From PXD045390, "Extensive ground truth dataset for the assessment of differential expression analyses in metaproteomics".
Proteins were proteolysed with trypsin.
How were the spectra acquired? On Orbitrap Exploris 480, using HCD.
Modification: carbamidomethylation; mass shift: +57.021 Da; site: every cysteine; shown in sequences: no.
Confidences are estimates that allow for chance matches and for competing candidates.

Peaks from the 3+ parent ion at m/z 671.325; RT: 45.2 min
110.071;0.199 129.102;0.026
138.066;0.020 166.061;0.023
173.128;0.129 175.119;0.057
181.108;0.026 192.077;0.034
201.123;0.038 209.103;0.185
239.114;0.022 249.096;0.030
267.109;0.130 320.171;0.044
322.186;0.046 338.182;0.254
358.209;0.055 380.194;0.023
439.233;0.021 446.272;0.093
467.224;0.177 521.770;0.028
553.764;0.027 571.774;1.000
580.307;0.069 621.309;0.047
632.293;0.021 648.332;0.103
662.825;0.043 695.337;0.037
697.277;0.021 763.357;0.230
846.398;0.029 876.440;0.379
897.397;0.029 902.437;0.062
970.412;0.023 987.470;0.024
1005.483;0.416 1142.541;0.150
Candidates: {"AHLEQEFDAGQHYKPNK": 0.90}
Modified residues: none
Calculated mass: 2010.9548 Da
Matched intensity: 15%
Bonds covered: 4 of 16
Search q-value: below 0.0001
Measured neutral mass: 2010.953 Da
Peak identities:
imm H 110.071
y1-18 129.102
a2 181.108
b2 209.103
b3 322.186
y3 358.209
y9^2 521.770
y15^2 902.437
b8 970.412
Another precursor seems to contribute: TVHEIDSDSALR (2+, m/z 671.84): y1 175.119, b2 201.123, b3 338.182, y4 446.272, b4 467.224, b5 580.307, y6 648.332, b6 695.337, y7 763.357, y8 876.440, b8 897.397, y9 1005.483, y10 1142.541